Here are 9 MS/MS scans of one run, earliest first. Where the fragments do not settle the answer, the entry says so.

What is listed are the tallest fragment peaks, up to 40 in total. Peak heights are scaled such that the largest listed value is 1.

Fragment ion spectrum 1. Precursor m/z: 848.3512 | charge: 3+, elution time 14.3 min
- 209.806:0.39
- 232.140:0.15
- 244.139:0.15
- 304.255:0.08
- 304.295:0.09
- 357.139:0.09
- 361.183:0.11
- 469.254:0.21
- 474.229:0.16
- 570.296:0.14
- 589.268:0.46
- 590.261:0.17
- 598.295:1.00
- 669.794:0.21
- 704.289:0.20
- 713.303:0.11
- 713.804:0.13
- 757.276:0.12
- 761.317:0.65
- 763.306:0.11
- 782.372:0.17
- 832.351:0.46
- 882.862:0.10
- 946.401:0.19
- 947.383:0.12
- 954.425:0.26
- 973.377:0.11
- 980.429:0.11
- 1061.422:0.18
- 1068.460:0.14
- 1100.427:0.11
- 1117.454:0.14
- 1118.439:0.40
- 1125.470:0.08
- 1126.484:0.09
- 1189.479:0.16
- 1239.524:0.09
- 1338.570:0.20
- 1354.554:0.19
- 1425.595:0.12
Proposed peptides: unidentified
Precursor neutral mass: 2542.032 Da

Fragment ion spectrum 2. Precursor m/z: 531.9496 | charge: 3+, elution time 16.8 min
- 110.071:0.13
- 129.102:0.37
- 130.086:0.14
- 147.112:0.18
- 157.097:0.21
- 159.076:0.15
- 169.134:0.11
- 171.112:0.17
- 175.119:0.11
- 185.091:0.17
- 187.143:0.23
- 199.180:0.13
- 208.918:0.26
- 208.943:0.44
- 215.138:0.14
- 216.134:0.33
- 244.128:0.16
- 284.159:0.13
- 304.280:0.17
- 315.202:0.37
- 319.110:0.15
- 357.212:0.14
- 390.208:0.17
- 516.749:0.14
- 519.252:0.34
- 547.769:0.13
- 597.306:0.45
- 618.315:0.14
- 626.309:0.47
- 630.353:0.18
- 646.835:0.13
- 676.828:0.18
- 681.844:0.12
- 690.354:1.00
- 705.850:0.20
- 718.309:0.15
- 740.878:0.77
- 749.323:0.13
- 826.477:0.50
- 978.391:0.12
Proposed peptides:
* ITSVVGGRDEYNRK, very high, 99%
Modified residues: none; Formula: C67H112N22O23; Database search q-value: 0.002; Precursor neutral mass: 1592.827 Da; Stretches of unproven order: G7-R13
Assigned peaks:
mz,ion
129.102,y1-H2O
130.086,y1-NH3
147.112,y1
187.143,a2
215.138,b2
284.159,b3-H2O
519.252,y8²⁺
547.769,y9²⁺
597.306,y10²⁺
646.835,y11²⁺
681.844,y12-NH3²⁺
690.354,y12²⁺
740.878,y13²⁺
Probable co-eluting peptide: RTM[Oxidation]DTQNDVESAGR/3 at m/z 532.57, with y1 175.119, y4 390.208, y6 618.315, b6 749.323, b8 978.391

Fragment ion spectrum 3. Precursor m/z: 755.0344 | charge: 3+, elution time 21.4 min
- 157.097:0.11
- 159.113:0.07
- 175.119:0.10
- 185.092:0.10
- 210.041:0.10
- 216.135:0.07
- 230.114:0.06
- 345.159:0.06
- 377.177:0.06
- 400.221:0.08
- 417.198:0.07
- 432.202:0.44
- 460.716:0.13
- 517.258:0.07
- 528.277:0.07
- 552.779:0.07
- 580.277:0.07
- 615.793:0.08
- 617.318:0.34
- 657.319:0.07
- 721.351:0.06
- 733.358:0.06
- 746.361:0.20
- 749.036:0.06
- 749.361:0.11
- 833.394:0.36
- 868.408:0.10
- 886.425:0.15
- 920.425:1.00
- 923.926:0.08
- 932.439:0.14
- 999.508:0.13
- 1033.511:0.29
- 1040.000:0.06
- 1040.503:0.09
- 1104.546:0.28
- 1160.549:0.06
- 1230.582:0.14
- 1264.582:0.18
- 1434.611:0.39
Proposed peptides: no reliable match
Precursor neutral mass: 2262.081 Da

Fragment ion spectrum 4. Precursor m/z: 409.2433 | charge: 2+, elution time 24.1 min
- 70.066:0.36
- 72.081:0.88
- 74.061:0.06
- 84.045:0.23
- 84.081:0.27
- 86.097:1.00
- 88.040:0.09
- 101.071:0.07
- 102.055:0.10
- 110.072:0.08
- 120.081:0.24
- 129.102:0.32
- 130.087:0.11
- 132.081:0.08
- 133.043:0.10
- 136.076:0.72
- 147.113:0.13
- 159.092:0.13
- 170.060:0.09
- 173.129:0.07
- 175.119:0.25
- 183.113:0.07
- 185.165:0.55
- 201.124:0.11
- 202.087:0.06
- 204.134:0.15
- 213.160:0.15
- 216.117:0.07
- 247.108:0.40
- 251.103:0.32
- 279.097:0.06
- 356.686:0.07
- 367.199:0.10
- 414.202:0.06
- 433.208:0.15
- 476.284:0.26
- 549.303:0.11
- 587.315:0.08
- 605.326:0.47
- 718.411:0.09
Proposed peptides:
* VLESLTR, low, 55%
* VIESITR, very low, 20%
* anything else, very low, 25%
Precursor neutral mass: 816.472 Da
Assigned peaks, taking the likeliest candidate:
mz,ion
72.081,imm. V
74.061,imm. T
84.045,imm. E-H2O
86.097,imm. L/I
102.055,imm. E
173.129,internal-SL-CO
175.119,y1
183.113,internal-SL-H2O
185.165,a2
201.124,internal-SL
213.160,b2
476.284,y4
587.315,y5-H2O
605.326,y5
718.411,y6

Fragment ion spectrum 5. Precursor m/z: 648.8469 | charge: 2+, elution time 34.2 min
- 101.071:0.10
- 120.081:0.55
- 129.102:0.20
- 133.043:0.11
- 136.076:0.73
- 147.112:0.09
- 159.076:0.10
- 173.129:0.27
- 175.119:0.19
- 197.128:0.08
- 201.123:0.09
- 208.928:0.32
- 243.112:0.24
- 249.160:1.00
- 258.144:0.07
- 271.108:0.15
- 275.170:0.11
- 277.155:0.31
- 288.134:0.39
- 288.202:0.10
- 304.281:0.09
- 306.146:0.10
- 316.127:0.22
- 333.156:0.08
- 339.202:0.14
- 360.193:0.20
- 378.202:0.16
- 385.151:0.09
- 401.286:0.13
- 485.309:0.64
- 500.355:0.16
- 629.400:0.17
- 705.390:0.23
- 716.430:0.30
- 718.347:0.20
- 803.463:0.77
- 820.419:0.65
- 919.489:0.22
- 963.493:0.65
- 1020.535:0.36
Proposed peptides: no peptide assigned
Precursor neutral mass: 1295.679 Da

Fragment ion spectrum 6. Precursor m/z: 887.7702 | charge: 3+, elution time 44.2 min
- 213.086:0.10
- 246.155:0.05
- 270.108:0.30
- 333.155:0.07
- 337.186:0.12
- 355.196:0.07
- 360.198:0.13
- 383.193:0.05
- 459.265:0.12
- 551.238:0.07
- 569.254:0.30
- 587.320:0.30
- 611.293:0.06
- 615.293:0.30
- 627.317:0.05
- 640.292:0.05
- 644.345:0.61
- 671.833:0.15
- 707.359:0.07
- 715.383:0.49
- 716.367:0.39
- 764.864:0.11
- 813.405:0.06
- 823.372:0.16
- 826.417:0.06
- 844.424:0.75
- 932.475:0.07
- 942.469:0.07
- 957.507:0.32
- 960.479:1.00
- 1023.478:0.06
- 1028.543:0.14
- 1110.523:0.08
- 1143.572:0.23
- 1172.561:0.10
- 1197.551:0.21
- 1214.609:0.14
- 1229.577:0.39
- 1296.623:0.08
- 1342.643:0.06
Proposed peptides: none found
Precursor neutral mass: 2660.289 Da

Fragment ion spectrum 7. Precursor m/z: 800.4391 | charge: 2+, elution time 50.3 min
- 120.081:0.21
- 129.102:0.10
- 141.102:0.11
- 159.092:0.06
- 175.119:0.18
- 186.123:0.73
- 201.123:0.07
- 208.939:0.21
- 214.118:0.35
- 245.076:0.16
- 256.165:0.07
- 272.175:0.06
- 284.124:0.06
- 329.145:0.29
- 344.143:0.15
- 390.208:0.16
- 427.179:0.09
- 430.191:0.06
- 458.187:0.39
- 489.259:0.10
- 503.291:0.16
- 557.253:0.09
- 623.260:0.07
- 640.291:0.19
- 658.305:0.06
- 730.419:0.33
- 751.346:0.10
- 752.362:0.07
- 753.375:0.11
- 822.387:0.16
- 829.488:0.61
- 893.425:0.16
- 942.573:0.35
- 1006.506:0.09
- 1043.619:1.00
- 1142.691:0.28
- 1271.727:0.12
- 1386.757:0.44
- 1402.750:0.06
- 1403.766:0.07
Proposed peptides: no confident match
Precursor neutral mass: 1598.864 Da

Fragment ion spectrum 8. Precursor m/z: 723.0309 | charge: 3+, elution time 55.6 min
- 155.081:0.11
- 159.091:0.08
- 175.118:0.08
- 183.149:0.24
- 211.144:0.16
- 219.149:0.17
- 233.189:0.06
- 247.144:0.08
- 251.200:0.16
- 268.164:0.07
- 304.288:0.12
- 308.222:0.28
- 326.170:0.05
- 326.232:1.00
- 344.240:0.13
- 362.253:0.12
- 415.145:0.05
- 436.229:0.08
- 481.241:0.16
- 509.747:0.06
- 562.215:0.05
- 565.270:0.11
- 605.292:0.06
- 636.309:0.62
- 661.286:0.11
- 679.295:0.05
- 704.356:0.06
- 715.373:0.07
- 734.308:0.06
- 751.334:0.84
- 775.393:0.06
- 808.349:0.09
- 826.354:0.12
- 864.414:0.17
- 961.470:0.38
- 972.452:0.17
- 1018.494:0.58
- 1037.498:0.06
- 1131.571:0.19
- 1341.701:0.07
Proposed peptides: no confident match
Precursor neutral mass: 2166.071 Da

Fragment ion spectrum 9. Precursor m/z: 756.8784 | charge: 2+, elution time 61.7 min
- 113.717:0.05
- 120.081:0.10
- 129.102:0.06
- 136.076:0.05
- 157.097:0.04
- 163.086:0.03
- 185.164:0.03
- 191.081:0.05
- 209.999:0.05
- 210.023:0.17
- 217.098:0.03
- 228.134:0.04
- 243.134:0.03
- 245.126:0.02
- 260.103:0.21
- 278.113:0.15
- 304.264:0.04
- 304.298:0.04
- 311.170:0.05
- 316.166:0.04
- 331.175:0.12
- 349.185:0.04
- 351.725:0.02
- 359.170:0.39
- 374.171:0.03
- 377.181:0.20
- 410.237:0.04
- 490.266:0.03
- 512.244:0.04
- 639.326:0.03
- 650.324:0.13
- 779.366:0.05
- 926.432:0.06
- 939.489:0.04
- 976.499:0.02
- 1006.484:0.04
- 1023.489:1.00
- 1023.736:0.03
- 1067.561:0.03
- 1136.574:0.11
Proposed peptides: none found
Precursor neutral mass: 1511.742 Da

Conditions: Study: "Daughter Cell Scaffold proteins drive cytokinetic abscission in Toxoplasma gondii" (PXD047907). Source species: Toxoplasma gondii GT1. Experimental condition: material: tachyzoites. The digest was prepared with trypsin. Measured on Q Exactive.